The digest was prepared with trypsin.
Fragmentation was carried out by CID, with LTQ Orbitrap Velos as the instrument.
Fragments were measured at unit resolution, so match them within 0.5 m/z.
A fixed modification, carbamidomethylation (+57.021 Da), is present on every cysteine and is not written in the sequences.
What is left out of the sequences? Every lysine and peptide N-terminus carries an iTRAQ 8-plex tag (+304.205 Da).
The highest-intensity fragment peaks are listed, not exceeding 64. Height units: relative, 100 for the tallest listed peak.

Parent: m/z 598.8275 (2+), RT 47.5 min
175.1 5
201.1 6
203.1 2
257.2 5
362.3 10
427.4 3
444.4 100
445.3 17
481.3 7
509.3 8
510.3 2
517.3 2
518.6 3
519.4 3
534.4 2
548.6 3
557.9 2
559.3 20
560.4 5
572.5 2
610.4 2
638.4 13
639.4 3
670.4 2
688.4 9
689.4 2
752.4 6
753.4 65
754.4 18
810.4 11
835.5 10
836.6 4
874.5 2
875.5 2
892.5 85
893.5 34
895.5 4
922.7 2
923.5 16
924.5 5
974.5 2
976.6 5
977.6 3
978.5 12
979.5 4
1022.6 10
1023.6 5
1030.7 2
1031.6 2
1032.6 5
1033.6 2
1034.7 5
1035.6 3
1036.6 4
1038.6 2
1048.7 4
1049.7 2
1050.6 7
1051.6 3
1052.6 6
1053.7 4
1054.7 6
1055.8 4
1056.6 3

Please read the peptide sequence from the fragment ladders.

Precursor neutral mass is 1195.640 Da (m/z 598.8275, charge state 2+).

y series, C-terminal end first, starting from the mass of water plus a proton (19.018):
y1 175.1: +156.1 = R
y(n) 444.4: +269.3 = a gap, perhaps L/I + R
y(n) 559.3: +114.9 = D
y(n) 688.4: +129.1 = E
y(n) 835.5: +147.1 = F
Last y ion to MH+: 361.1 = G with the terminal +304.21

b series, N-terminal residue first, counted from a proton (1.007):
b1 362.3: +361.3 = G with the terminal +304.21
b2 509.3: +147.0 = F
b3 638.4: +129.1 = E
b4 753.4: +115.0 = D
b5 810.4: +57.0 = G
b6 923.5: +113.1 = L/I
b7 1022.6: +99.1 = V
The gap from the last b ion to the whole peptide (MH+, less water) is 156.0, which corresponds to R

The matching sequence is GFEDGIVR, which has a calculated mass of 1195.650 Da. The mass differences alone cannot distinguish L from I.

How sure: fairly high
Identified fragments:
ion	m/z
y4	444.4
b4	753.4
y5	559.3
b4 iso1	754.4
y4 iso1	445.3
b6	923.5
b3	638.4
b5	810.4
y7	835.5
b1	362.3
b7	1022.6
y6	688.4
b2	509.3
a2	481.3
b6 iso1	924.5
y2-NH3	257.2
b7 iso1	1023.6
y1	175.1
y5 iso1	560.4
y7 iso1	836.6
a6	895.5
y4-NH3	427.4
b3 iso1	639.4
y6 iso1	689.4
y6-H2O	670.4
a3	610.4
b2 iso1	510.3